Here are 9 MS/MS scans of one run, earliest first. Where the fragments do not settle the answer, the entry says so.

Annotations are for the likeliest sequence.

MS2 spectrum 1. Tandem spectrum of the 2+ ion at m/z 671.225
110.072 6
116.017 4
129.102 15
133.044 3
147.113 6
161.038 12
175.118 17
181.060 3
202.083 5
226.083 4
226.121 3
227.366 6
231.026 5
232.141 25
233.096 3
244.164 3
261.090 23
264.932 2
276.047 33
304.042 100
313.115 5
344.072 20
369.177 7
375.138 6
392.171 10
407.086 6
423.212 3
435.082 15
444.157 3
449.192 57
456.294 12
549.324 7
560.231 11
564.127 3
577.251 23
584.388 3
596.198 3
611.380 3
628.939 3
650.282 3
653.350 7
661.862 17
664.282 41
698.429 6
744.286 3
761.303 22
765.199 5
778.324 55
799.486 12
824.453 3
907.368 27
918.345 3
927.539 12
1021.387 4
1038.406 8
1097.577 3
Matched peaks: -
Best hit: none found

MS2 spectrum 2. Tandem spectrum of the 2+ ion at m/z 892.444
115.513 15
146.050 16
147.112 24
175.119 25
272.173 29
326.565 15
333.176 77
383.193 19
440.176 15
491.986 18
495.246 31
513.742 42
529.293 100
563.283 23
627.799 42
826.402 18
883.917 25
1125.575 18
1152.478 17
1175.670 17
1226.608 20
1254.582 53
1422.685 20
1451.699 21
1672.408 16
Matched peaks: 147.112: y(1)+, 333.176: y(3)+, 529.293: y(5)+, 495.246: b(5)+, 826.402: b(8)+, 513.742: b(10)++, 563.283: b(11)++, 1254.582: b(12)+, 627.799: b(12)++, 383.193: int EPVG
Best hit: RGSGHPAYAEVEPVGEK with an M+1 precursor
ID confidence: strong, 90%

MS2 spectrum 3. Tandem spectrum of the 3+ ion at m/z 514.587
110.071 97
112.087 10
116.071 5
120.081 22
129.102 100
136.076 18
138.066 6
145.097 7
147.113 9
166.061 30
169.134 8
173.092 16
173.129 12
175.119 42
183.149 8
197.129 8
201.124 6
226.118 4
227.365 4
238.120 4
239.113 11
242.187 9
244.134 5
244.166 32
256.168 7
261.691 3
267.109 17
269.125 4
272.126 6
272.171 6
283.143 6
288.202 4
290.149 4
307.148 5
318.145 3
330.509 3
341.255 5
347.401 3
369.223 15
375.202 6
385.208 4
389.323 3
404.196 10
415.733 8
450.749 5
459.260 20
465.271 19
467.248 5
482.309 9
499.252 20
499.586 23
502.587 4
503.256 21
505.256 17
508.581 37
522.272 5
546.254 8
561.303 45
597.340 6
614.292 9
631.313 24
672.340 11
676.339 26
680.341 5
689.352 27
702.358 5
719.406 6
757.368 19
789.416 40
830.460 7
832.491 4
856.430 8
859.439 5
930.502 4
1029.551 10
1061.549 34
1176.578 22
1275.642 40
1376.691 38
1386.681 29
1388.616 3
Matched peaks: 175.119: y(1)+, 226.118: y(3)++, 522.272: y(4)+, 290.149: y(5)++, 676.339: y(6)+, 467.248: y(8)++, 1061.549: y(9)+, 1176.578: y(10)+, 1275.642: y(11)+, 1376.691: y(12)+, 166.061: b(1)+, 267.109: b(2)+, 680.341: y(12)-NH3++, 138.066: a(1)+, 239.113: a(2)+, 508.581: prec-H2O+++, 110.071: H immonium, 112.087: R-NH3 immonium, 120.081: F immonium
Best hit: (fo)-HTVDQTRPGAFER
ID confidence: weak, 40%
Alternatives: HT(fo)VDQTRPGAFER (weak, 40%); none of these (very weak, 20%)

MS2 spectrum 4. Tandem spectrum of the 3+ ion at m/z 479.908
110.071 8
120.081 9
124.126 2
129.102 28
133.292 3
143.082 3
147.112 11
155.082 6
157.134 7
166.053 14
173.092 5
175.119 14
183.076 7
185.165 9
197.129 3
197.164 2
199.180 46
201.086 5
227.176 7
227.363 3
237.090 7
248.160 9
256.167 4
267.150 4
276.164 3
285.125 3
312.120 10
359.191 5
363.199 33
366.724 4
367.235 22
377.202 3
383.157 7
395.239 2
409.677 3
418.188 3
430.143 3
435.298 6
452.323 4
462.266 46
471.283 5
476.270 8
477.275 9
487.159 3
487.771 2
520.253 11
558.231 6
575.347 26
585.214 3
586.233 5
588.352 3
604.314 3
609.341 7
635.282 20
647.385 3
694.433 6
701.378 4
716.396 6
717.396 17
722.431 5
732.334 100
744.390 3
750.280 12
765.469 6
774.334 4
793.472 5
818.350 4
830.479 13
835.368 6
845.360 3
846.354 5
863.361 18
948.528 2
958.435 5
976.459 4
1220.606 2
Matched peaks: 175.119: y(1)+, 276.164: y(2)+, 363.199: y(3)+, 462.266: y(4)+, 575.347: y(5)+, 487.771: y(9)++, 750.280: b(8)+, 863.361: b(9)+, 976.459: b(10)+, 845.360: b(9)-H2O+, 846.354: b(9)-NH3+, 958.435: b(10)-H2O+, 835.368: a(9)+, 110.071: H immonium
Best hit: GN(deam)GPHDNGIIVSTR
ID confidence: moderate, 75%
Alternatives: GNGPHDN(deam)GIIVSTR (very weak, 20%)

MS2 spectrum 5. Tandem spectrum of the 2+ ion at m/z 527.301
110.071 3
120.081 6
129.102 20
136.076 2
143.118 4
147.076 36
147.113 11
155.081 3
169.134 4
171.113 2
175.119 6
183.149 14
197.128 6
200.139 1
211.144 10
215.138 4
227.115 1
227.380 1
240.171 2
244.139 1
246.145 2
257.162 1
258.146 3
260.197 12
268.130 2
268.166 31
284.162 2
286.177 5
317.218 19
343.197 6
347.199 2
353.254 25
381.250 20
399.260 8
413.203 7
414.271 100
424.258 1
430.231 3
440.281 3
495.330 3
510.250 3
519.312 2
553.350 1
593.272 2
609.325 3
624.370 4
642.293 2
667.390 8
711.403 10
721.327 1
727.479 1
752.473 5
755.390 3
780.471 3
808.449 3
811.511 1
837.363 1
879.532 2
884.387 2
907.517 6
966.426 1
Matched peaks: 147.076: y(1)+, 246.145: y(2)+, 343.197: y(3)+, 430.231: y(4)+, 755.390: y(7)+, 200.139: b(2)+, 495.330: b(5)+, 624.370: b(6)+, 711.403: b(7)+, 808.449: b(8)+, 907.517: b(9)+, 413.203: y(4)-NH3+, 347.199: b(7)-H2O++, 879.532: a(9)+
Best hit: KAVPVESPVQ
ID confidence: very strong, 99%

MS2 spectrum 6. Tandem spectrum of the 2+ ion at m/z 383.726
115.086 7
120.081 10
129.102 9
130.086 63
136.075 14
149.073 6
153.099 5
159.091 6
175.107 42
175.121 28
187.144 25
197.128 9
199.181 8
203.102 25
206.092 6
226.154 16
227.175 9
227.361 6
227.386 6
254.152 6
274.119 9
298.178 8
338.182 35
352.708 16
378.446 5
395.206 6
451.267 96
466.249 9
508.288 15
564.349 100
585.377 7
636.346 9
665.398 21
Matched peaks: 175.121: y(1)+, 508.288: y(4)+, 636.346: y(6)+, 136.075: Y immonium
Best hit: KAGYAVR with an M+2 precursor
ID confidence: weak, 60%
Alternatives: none of these (weak, 40%)

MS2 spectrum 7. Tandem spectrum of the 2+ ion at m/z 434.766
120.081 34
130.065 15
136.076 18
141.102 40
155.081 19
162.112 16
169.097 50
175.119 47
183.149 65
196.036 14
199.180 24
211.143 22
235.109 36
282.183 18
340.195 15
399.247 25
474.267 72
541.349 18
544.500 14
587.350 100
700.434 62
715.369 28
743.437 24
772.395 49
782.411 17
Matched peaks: 175.119: y(1)+, 474.267: y(4)+, 587.350: y(5)+, 700.434: y(6)+, 399.247: y(7)++, 169.097: b(2)+, 282.183: b(3)+, 141.102: a(2)+, 183.149: int PI-CO, 211.143: int PI
Best hit: APIIAVT(fo)R
ID confidence: strong, 85%
Alternatives: none of these (very weak, 15%)

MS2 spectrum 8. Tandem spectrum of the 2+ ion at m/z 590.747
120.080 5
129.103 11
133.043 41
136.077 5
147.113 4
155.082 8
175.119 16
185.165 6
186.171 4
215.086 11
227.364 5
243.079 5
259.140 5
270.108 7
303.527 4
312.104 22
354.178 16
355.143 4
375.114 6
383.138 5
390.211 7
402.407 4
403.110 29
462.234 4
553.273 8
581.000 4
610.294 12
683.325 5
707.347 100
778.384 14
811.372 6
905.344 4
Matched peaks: 175.119: y(1)+, 390.211: y(4)+, 553.273: y(5)+, 610.294: y(6)+, 707.347: y(7)+, 354.178: y(7)++, 778.384: y(8)+, 243.079: b(2)+, 403.110: b(3)+, 259.140: y(2)-NH3+, 215.086: a(2)+, 375.114: a(3)+, 155.082: int PG, 133.043: C(cam) immonium, 136.077: Y immonium
Best hit: C(pyrocam)VC(cam)APGYGGTR
ID confidence: moderate, 75%
Alternatives: none of these (very weak, 25%)

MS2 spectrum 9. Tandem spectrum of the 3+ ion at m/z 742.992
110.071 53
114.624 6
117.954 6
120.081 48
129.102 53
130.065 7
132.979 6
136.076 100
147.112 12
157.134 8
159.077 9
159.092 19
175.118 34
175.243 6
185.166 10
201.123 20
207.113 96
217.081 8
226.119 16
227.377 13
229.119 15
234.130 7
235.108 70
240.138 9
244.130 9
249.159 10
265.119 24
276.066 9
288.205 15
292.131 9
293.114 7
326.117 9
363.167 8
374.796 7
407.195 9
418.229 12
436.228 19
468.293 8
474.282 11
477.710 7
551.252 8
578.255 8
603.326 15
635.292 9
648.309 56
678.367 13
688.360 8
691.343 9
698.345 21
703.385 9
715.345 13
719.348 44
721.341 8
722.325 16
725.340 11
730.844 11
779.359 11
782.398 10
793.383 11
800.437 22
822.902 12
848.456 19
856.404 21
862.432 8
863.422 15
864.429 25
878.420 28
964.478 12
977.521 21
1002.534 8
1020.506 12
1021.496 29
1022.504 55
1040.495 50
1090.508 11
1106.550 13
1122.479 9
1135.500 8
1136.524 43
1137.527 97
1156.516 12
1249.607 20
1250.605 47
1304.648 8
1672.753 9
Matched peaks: 175.118: y(1)+, 436.228: y(3)+, 551.252: y(4)+, 648.309: y(5)+, 719.348: y(6)+, 856.404: y(7)+, 1040.495: y(9)+, 578.255: y(10)++, 1672.753: y(14)+, 244.130: b(2)+, 407.195: b(3)+, 1137.527: y(10)-H2O+, 226.119: b(2)-H2O+, 1122.479: b(9)-CH4SO+, 110.071: H immonium, 120.081: F immonium, 136.076: Y immonium, 159.092: W immonium
Best hit: DKYM(ox)TETWDPSHAPDNFR with an M+1 precursor
ID confidence: very strong, 98%

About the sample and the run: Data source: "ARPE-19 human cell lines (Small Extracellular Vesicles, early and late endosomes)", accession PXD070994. Source species: Homo sapiens. Sample conditions: strain: ARPE-19; material: late endosomes; genotype: wild type. The proteins underwent trypsin digestion. Data were collected on Q Exactive HF.